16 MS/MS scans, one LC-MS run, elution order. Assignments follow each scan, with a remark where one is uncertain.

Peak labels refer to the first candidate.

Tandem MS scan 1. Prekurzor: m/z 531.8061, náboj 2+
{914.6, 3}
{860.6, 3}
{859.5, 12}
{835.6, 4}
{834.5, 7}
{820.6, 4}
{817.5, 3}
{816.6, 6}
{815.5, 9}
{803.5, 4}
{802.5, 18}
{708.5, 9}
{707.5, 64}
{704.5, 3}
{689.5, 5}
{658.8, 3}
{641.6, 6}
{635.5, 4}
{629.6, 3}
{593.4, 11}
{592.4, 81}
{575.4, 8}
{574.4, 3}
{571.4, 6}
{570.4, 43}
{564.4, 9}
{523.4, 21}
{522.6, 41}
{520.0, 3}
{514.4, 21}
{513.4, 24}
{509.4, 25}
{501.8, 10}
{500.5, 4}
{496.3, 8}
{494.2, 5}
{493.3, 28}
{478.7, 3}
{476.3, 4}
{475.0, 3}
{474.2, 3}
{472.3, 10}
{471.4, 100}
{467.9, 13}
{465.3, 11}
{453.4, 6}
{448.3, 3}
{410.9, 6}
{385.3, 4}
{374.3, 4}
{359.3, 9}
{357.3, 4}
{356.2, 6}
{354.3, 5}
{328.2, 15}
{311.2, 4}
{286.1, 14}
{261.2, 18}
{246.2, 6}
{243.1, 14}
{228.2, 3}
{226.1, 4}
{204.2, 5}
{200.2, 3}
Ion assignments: none made
ID: no reliable match

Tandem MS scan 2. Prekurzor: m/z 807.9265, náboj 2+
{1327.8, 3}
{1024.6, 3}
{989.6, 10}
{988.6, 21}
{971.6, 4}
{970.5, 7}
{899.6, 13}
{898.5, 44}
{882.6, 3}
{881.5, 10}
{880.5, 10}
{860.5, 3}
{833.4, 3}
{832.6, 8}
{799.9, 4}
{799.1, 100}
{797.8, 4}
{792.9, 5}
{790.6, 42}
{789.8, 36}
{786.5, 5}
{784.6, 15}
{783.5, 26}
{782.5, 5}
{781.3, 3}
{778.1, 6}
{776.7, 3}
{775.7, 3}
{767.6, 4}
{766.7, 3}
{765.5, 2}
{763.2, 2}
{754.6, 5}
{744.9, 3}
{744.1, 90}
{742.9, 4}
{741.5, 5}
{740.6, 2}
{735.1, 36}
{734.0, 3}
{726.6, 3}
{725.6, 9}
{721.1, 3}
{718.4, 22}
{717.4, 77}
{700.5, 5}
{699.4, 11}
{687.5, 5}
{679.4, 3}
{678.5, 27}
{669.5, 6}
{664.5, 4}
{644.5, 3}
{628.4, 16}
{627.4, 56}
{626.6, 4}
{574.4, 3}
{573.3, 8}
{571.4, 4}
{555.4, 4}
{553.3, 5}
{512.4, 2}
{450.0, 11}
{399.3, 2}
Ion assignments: 399.3 [b(3)], 450.0 [b(7)++], 512.4 [b(4)], 555.4 [y(5)-H2O], 573.3 [y(5)], 574.4 [y(5) iso1], 627.4 [b(5)], 628.4 [b(5) iso1], 678.5 [b(12)++], 699.4 [y(7)-H2O], 717.4 [y(7)], 718.4 [y(7) iso1], 735.1 [b(13)++], 765.5 [b(6)-H2O], 783.5 [b(6)], 784.6 [b(6) iso1], 799.1 [precursor-H2O++], 832.6 [y(8)], 833.4 [y(8) iso1], 880.5 [b(7)-H2O], 898.5 [b(7)], 899.6 [b(7) iso1], 970.5 [y(9)-H2O], 971.6 [y(9)-H2O iso1], 988.6 [y(9)], 989.6 [y(9) iso1], 1024.6 [b(9)-H2O]
ID: LRELDRN(+0.98)GSPSEIK
Confidence: 99%
Calculated monoisotopic mass: 1613.8373 Da
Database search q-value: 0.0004

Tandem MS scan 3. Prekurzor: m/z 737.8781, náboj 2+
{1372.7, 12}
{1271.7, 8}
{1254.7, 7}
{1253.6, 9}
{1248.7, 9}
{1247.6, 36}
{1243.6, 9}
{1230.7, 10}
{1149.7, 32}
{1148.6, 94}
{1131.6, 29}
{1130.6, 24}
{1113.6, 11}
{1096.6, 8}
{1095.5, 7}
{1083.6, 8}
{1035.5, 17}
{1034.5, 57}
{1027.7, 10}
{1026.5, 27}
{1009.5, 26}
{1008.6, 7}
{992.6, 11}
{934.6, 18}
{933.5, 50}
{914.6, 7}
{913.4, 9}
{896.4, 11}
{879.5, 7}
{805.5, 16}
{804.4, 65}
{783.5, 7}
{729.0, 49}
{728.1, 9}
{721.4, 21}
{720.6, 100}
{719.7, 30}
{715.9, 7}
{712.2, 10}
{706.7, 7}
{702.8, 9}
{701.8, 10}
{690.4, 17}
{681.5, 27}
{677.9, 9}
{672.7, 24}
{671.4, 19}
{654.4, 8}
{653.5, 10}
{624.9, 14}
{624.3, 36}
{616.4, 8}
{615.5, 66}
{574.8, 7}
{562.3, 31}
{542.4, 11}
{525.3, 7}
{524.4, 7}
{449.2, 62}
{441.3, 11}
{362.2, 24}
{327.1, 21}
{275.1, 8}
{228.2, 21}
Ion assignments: none made
ID: no reliable match

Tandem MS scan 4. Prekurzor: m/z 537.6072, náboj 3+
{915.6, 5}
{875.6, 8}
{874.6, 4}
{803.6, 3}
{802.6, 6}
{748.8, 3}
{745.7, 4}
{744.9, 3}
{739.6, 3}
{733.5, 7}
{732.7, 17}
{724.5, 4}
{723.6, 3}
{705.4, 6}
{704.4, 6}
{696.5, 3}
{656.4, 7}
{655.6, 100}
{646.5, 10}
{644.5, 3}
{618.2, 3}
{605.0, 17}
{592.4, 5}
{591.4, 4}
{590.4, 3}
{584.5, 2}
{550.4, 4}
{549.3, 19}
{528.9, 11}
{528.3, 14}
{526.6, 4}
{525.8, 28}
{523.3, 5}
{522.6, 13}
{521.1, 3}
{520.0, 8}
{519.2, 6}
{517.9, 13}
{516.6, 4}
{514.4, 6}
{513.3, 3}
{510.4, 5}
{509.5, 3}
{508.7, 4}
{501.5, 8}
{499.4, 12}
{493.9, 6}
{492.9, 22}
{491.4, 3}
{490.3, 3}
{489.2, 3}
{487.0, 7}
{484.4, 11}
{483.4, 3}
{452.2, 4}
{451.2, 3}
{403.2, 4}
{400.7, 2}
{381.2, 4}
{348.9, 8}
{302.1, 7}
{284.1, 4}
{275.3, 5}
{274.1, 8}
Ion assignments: 274.1 [a(2)], 302.1 [b(2)], 381.2 [y(3)], 403.2 [b(3)], 452.2 [y(4)], 484.4 [y(8)++], 499.4 [y(12)+++], 549.3 [y(5)], 550.4 [y(5) iso1], 605.0 [y(10)++], 646.5 [y(11)-H2O++], 655.6 [y(11)++], 696.5 [y(6)], 732.7 [b(12)++]
ID: N(+0.98)WTQIRDFPAPHK
Confidence: 95%
Calculated monoisotopic mass: 1609.8001 Da
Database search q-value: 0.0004

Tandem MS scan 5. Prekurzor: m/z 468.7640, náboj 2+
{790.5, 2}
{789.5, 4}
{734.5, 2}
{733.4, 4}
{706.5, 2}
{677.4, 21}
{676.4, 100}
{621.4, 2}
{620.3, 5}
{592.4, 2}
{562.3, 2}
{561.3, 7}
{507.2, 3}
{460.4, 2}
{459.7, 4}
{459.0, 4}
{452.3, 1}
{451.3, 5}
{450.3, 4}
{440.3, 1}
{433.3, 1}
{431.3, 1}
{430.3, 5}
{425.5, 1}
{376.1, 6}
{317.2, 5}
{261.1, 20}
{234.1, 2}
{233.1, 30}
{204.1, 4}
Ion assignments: none made
ID: none found

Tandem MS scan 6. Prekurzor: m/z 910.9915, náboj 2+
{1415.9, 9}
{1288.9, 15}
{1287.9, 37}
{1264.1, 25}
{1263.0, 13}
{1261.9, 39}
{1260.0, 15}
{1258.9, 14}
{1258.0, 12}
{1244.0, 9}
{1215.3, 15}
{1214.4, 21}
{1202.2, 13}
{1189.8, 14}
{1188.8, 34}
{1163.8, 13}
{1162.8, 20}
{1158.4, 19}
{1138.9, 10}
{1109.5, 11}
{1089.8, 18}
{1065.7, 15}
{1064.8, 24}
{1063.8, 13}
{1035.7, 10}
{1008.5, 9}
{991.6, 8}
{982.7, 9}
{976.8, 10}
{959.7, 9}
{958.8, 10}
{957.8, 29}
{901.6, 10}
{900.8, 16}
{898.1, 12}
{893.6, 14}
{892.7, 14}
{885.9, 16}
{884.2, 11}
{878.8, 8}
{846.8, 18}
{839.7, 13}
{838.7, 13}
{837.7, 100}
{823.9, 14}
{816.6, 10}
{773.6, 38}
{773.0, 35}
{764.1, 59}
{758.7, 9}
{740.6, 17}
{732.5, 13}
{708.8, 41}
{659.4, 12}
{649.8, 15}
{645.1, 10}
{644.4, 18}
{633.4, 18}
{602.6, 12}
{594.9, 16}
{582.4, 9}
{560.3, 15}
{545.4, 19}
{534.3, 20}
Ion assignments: 534.3 [y(4)], 633.4 [y(5)], 708.8 [b(12)++], 732.5 [y(6)], 740.6 [y(12)++], 773.0 [b(13)++], 837.7 [b(14)++], 839.7 [b(7)], 976.8 [b(8)], 982.7 [y(8)], 1089.8 [b(9)], 1188.8 [b(10)], 1189.8 [b(10) iso1], 1287.9 [b(11)], 1288.9 [b(11) iso1], 1415.9 [b(12)]
ID: (+26.02)-ISDDIIRHIVVKEEE
Confidence: 70%

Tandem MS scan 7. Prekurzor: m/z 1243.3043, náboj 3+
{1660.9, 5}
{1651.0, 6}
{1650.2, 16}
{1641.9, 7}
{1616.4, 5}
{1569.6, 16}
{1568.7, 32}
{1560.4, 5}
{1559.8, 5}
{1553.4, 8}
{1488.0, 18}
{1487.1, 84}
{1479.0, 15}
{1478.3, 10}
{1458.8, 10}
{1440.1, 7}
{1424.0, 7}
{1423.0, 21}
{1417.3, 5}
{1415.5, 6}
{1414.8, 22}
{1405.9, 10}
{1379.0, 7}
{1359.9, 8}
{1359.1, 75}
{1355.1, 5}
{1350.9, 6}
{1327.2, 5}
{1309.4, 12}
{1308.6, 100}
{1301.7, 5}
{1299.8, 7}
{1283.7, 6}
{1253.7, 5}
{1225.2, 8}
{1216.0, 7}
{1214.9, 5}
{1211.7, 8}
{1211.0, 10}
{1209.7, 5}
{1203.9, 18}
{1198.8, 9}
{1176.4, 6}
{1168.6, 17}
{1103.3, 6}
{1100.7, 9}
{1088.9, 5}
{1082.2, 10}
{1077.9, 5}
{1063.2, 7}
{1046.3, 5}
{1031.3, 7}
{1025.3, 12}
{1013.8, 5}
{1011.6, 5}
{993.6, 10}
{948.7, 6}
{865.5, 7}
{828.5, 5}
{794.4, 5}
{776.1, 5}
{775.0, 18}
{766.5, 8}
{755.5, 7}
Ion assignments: 755.5 [b(6)], 775.0 [y(13)++], 794.4 [b(7)-H2O], 865.5 [b(8)-H2O], 948.7 [y(8)], 993.6 [b(9)-H2O], 1011.6 [b(9)], 1025.3 [y(18)++], 1082.2 [y(19)++], 1100.7 [y(29)+++], 1203.9 [y(21)++ or b(22)++], 1209.7 [b(11)], 1308.6 [y(23)++], 1359.1 [y(24)++], 1423.0 [y(25)++], 1458.8 [y(26)++], 1478.3 [y(27)-H2O++], 1487.1 [y(27)++], 1553.4 [b(28)++], 1568.7 [y(28)++], 1650.2 [y(29)++], 1660.9 [b(15)-H2O]
ID: VTVEYYGAQTPLNQ(+0.98)LSSIN(+0.98)VPEARM(+15.99)LVITPYDK
Confidence: 50%
Alternative assignments: VTVEYYGAQTPLN(+0.98)QLSSIN(+0.98)VPEARM(+15.99)LVITPYDK, probability 30%

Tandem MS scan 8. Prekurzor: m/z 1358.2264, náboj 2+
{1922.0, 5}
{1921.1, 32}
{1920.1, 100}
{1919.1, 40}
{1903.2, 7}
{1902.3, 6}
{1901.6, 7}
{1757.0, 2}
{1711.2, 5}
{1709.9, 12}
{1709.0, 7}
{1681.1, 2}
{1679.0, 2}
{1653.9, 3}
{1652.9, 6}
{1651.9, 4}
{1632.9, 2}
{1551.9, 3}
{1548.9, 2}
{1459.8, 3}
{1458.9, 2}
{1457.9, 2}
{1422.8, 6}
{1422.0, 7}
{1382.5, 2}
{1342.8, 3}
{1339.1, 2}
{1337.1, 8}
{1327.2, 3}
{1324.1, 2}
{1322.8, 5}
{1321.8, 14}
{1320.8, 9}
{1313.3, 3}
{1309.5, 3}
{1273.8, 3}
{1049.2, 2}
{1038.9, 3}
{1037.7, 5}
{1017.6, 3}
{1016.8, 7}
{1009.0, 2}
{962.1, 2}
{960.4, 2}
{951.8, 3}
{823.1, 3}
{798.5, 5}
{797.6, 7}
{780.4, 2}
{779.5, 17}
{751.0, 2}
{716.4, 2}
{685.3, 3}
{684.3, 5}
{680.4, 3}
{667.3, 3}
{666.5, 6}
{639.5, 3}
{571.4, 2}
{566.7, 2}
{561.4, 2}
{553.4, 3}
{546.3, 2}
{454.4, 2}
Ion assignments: 546.3 [y(4)], 553.4 [b(6)-H2O], 571.4 [b(6)], 666.5 [b(7)-H2O], 667.3 [b(7)-H2O iso1], 716.4 [y(6)], 779.5 [b(8)-H2O], 780.4 [b(8)-H2O iso1], 797.6 [b(8)], 798.5 [b(8) iso1], 1016.8 [y(19)++], 1037.7 [y(9)], 1320.8 [y(12)], 1422.0 [y(13)], 1422.8 [y(13) iso1], 1651.9 [y(15)], 1679.0 [b(17)], 1709.0 [y(16)], 1919.1 [y(18)]
ID: AIADVTIIPIGTETPSVSAYVAD(+57.02)VQK
Confidence: 35%

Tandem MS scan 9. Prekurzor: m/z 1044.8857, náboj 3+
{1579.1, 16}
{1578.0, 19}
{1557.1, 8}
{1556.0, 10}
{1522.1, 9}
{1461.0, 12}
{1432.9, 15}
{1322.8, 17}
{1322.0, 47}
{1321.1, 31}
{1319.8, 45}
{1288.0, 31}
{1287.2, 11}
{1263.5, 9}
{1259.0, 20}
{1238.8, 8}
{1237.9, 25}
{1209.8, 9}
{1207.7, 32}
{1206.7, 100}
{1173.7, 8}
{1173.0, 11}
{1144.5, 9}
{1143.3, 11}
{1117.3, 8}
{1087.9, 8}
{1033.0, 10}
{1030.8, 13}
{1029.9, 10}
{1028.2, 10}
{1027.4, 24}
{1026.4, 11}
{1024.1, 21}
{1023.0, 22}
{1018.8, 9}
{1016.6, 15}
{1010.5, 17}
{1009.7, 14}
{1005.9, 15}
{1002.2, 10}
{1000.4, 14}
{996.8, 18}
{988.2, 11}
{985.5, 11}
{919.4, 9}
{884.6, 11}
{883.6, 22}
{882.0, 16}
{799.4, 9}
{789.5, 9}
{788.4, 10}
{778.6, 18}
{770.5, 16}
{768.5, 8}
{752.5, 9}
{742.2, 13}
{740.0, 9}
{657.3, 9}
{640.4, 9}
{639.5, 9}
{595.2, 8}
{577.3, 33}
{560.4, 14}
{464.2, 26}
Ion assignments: 560.4 [y(5)], 740.0 [b(13)++], 778.6 [y(14)++], 788.4 [y(7)], 1173.0 [b(21)++], 1237.9 [b(22)++], 1287.2 [b(23)++], 1461.0 [y(26)++], 1556.0 [y(14)], 1557.1 [y(14) iso1], 1578.0 [b(14)], 1579.1 [b(14) iso1]
ID: LVLNVGYSH(+57.02)PVEIVPEEGIEIEVPSQTK
Confidence: 15%
Alternative assignments: (+57.02)-LVLNVGYSHPVEIVPEEGIEIEVPSQTK, probability 15%; LVLNVGYSHPVE(+57.02)IVPEEGIEIEVPSQTK, probability 5%

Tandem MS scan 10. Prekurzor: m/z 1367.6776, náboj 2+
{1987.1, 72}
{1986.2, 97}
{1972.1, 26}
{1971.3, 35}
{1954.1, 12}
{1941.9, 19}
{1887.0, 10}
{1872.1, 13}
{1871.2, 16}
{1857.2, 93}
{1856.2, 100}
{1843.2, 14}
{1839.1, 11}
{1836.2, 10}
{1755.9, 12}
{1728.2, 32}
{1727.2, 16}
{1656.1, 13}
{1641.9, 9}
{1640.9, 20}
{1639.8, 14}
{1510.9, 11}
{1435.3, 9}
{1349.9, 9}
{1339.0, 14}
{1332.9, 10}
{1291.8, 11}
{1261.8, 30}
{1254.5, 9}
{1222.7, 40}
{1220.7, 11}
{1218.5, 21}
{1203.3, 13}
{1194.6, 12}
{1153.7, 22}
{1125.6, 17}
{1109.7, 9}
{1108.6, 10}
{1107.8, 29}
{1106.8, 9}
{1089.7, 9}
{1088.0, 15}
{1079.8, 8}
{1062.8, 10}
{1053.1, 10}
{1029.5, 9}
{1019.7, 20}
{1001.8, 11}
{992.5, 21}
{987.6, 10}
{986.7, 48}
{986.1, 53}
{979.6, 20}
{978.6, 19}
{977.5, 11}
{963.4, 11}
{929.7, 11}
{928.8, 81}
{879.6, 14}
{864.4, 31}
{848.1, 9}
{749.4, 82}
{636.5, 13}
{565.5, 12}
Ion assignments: 565.5 [y(5)], 636.5 [y(6)], 749.4 [y(7)], 864.4 [y(16)++], 879.6 [b(7)], 928.8 [y(17)++], 986.1 [y(18)++], 1062.8 [y(10)], 1218.5 [y(21)++], 1261.8 [y(22)++], 1332.9 [y(12)], 1727.2 [y(16)], 1839.1 [y(17)-NH3], 1856.2 [y(17)], 1857.2 [y(17) iso1], 1871.2 [b(16)], 1872.1 [b(16) iso1], 1954.1 [y(18)-NH3], 1971.3 [y(18)], 1972.1 [y(18) iso1], 1986.2 [b(17)], 1987.1 [b(17) iso1]
ID: VISWYDN(+0.98)ESGYSNRVVDLAAYIAK
Confidence: 90%
Alternative assignments: VISWYDNESGYSN(+0.98)RVVDLAAYIAK, probability 5%
Calculated monoisotopic mass: 2733.3286 Da
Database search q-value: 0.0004

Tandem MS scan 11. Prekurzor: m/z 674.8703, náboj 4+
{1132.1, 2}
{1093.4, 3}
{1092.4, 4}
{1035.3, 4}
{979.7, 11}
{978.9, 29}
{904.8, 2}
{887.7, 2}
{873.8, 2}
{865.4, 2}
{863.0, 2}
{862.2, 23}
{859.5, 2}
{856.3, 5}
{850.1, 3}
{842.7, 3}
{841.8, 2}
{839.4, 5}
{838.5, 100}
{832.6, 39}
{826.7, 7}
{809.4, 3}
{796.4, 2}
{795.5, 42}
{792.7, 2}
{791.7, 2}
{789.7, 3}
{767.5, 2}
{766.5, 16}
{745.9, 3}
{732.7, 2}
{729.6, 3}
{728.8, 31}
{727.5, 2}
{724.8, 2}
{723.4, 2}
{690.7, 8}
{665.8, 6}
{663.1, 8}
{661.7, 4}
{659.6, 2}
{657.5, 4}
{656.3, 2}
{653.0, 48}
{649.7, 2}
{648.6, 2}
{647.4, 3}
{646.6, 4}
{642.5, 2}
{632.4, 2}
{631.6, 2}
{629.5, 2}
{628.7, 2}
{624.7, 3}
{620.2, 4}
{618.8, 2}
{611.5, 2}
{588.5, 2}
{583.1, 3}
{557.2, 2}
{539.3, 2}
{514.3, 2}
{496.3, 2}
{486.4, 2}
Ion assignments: 496.3 [b(5)-H2O], 728.8 [y(18)+++], 766.5 [y(19)+++], 795.5 [b(14)++ or y(20)+++], 838.5 [b(8)], 839.4 [b(8) iso1], 862.2 [y(22)+++], 978.9 [y(16)++]
ID: LAESLNLPLEQIMHMPQH(+57.02)ILLAK
Confidence: 35%
Alternative assignments: LAESLNLPLEQIMHM(+57.02)PQHILLAK, probability 15%; LAESLNLPLEQIMH(+57.02)MPQHILLAK, probability 10%; LAESLNLPLEQIM(+57.02)HMPQHILLAK, probability 5%

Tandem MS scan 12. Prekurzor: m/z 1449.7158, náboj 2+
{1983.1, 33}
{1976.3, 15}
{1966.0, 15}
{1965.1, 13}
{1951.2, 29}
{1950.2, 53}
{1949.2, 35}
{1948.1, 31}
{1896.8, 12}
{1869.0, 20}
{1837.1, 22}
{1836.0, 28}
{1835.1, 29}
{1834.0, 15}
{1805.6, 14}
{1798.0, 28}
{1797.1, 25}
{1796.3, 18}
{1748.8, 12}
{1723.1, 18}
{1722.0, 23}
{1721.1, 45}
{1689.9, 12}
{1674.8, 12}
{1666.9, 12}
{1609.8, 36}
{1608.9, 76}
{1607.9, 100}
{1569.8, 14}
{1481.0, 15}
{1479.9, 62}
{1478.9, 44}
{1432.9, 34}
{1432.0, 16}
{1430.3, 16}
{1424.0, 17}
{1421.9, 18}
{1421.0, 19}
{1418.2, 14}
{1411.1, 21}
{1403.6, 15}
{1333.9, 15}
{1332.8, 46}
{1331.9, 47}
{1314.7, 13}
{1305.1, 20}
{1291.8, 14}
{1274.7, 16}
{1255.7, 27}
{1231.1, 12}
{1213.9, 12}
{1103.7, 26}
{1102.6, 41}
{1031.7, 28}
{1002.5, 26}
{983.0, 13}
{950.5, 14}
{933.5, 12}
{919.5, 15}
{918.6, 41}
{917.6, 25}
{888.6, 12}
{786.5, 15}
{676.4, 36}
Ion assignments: 676.4 [y(6)], 918.6 [y(8)], 919.5 [y(8) iso1], 933.5 [b(9)-NH3], 950.5 [b(9)], 1031.7 [y(9)], 1102.6 [y(10)], 1103.7 [y(10) iso1], 1274.7 [b(12)-NH3], 1291.8 [b(12)], 1314.7 [y(12)-NH3], 1331.9 [y(12)], 1332.8 [y(12) iso1], 1421.0 [b(13)], 1421.9 [b(13) iso1], 1478.9 [y(13)], 1607.9 [y(14)], 1608.9 [y(14) iso1], 1721.1 [y(15)], 1722.0 [y(15) iso1], 1797.1 [b(16)], 1798.0 [b(16) iso1], 1835.1 [y(16)], 1836.0 [y(16) iso1]
ID: GYAVGQFNLNNLEFTQAILQ(+0.98)AAEEEK
Confidence: 80%

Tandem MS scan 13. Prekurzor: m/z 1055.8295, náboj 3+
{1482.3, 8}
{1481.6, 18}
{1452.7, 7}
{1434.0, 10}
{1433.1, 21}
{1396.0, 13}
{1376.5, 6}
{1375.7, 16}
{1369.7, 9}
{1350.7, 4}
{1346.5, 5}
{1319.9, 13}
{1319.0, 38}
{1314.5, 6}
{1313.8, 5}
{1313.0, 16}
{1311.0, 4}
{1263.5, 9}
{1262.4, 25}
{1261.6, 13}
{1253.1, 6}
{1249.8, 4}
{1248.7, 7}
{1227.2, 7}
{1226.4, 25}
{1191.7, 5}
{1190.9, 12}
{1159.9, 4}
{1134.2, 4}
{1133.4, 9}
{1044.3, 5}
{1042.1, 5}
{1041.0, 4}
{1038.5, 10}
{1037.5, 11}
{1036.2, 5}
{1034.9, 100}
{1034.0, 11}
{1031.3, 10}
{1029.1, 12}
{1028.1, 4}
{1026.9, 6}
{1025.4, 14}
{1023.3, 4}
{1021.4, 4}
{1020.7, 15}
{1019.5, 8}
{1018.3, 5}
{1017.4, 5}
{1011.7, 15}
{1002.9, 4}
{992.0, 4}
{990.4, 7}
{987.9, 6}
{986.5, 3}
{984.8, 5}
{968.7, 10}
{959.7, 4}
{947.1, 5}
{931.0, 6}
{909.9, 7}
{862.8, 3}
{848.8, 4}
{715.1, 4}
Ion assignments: 968.7 [b(27)+++], 1011.7 [b(28)+++], 1133.4 [y(21)++], 1190.9 [y(22)++], 1226.4 [y(23)++], 1248.7 [y(12)], 1249.8 [y(12) iso1], 1319.0 [y(25)++], 1396.0 [b(26)++], 1433.1 [y(27)++], 1481.6 [y(28)++]
ID: (+57.02)-M(+15.99)PDLNAADVEAAMRMVEGTARSMGIVIED
Confidence: 35%

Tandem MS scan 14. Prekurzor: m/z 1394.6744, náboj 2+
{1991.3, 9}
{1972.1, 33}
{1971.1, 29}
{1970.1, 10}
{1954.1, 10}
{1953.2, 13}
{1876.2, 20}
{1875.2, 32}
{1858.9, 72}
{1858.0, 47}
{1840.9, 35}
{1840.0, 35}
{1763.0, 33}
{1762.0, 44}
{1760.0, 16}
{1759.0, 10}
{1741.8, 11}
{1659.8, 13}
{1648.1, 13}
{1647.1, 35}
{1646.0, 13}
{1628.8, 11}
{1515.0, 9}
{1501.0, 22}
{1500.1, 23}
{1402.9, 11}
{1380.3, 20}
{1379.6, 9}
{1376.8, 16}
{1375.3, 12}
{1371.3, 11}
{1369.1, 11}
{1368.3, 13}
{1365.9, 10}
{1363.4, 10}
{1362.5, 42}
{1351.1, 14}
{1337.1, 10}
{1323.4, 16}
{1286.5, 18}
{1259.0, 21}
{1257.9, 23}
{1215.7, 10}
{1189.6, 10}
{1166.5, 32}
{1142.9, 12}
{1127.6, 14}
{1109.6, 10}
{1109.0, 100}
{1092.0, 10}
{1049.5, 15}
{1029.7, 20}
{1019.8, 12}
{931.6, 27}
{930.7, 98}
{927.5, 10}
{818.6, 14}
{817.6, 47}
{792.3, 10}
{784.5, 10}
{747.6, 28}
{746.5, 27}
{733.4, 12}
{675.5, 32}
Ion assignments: 675.5 [y(6)], 746.5 [y(7)], 817.6 [y(8)], 818.6 [y(8) iso1], 930.7 [y(9)], 931.6 [y(9) iso1], 1029.7 [y(10)], 1109.0 [y(20)++], 1142.9 [y(11)], 1166.5 [y(21)++], 1215.7 [y(22)++], 1257.9 [y(12)], 1259.0 [y(12) iso1], 1500.1 [y(14)], 1501.0 [y(14) iso1], 1628.8 [b(14)-NH3], 1647.1 [y(15)], 1648.1 [y(15) iso1], 1741.8 [b(15)-NH3], 1759.0 [b(15)], 1762.0 [y(16)], 1763.0 [y(16) iso1], 1840.0 [b(16)-H2O], 1840.9 [b(16)-H2O iso1], 1858.0 [b(16)], 1875.2 [y(17)], 1876.2 [y(17) iso1], 1971.1 [b(17)], 1972.1 [b(17) iso1]
ID: EEVVDPEDIDM(+15.99)LQ(+0.98)DLVLAATNEALK via the M+1 peak
Confidence: 90%
Calculated monoisotopic mass: 2786.3419 Da

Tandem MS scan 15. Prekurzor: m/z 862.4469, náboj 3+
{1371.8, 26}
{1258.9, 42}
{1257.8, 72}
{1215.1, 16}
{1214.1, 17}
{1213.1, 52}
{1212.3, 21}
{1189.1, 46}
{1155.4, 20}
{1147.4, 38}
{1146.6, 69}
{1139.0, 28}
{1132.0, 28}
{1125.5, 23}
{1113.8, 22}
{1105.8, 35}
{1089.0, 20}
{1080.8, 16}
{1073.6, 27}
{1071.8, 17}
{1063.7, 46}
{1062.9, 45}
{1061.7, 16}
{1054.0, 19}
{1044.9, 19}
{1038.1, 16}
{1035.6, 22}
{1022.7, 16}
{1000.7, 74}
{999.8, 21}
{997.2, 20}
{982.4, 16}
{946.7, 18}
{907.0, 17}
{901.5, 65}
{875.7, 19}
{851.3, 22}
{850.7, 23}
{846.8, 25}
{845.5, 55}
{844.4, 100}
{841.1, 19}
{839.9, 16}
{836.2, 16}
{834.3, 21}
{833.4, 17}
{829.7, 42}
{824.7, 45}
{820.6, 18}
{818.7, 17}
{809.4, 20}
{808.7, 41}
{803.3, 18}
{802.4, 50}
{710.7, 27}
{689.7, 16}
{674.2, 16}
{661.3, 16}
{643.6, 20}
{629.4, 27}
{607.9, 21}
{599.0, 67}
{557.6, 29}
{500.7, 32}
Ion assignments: 599.0 [b(11)-H2O++], 607.9 [b(11)++], 629.4 [y(11)++], 643.6 [y(5)], 802.4 [b(7)], 803.3 [b(7) iso1], 820.6 [b(15)++], 875.7 [y(7)], 901.5 [b(8)], 946.7 [y(8)], 1000.7 [b(9)], 1054.0 [b(19)++], 1061.7 [y(9)], 1113.8 [b(10)], 1139.0 [b(21)++], 1155.4 [y(21)++], 1257.8 [y(11)], 1258.9 [y(11) iso1], 1371.8 [y(12)]
ID: (+26.02)-YSPDSIIVVLTNPVDAMTYAVYK
Confidence: 80%

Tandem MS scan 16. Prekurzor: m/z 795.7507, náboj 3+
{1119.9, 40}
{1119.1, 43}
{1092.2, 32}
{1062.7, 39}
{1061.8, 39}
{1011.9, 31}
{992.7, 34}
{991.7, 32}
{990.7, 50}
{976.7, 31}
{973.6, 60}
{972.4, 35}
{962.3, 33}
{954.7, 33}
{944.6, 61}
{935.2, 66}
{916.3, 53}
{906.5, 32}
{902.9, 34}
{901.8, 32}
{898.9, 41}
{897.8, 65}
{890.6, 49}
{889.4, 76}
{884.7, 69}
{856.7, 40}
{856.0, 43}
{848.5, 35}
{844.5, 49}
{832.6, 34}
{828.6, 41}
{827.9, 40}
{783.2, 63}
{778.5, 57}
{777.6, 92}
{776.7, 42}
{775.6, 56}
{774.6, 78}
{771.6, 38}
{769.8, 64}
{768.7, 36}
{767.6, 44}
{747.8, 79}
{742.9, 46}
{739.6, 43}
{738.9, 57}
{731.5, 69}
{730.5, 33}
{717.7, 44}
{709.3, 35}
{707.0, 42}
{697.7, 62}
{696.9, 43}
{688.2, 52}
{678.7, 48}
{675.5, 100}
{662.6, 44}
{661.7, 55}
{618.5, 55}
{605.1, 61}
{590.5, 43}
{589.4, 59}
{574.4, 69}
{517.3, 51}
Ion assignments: 517.3 [y(4)], 618.5 [y(5)], 707.0 [b(13)++], 731.5 [y(6)], 771.6 [b(14)++], 827.9 [b(15)++], 844.5 [y(7)], 856.7 [y(15)++], 884.7 [b(16)++], 916.3 [b(8)], 935.2 [b(17)++], 973.6 [y(8)]
ID: (+57.02)-DGEVTDEILQAALEIITEQLK
Confidence: 15%
Alternative assignments: DGEVTD(+57.02)EILQAALEIITEQLK, probability 10%; DGE(+57.02)VTDEILQAALEIITEQLK, probability 5%

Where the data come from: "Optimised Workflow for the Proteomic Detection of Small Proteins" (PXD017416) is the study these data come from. The sample is from Bacillus subtilis subsp. subtilis str. 168. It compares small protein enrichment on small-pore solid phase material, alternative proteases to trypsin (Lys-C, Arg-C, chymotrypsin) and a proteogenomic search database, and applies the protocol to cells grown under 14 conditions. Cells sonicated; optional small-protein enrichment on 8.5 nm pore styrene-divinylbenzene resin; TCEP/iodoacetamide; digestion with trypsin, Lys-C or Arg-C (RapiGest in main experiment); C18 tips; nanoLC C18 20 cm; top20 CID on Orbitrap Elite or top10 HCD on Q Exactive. Sample details: strain: 168 trp+; material: cells (intracellular proteins); extract: Lys-C digest; method: LTQ Orbitrap Elite, CID. The sample was digested using trypsin. Fragmentation: CID. Fragment m/z values are accurate only to about 0.5.